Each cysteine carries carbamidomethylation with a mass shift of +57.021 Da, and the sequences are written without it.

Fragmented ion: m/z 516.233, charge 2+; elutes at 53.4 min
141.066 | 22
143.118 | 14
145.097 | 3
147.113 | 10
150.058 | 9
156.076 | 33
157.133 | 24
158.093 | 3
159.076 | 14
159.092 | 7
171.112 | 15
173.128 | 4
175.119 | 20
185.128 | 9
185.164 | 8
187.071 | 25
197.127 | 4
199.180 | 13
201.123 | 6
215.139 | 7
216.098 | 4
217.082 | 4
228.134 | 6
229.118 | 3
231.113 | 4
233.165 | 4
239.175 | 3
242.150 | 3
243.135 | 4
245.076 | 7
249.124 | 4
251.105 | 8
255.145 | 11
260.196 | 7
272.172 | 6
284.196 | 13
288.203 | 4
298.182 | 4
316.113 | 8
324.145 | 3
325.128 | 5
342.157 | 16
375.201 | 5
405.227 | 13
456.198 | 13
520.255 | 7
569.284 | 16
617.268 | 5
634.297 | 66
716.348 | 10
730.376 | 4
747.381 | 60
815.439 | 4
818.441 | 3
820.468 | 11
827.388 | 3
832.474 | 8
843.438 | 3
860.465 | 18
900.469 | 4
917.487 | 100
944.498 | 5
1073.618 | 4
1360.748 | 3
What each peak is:
- 156.076: y1
- 159.076: a2
- 159.092: immonium W
- 187.071: b2
- 316.113: b3
- 324.145: y2-H2O
- 342.157: y2
- 456.198: y3
- 569.284: y4
- 716.348: y5
- 827.388: y6-H2O
Top candidate: ADEFLNWH (prob. 0.99)
PTMs: none | Matched intensity: 20% | Bonds covered: 6 of 7 | Specificity: one end was not made by the enzyme

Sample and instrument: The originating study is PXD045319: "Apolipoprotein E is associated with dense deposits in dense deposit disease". Origin (species): Homo sapiens. Sample details: material: laser-microdissected glomeruli (FFPE kidney biopsy); clinical group: dense deposit disease. The digest was prepared with trypsin.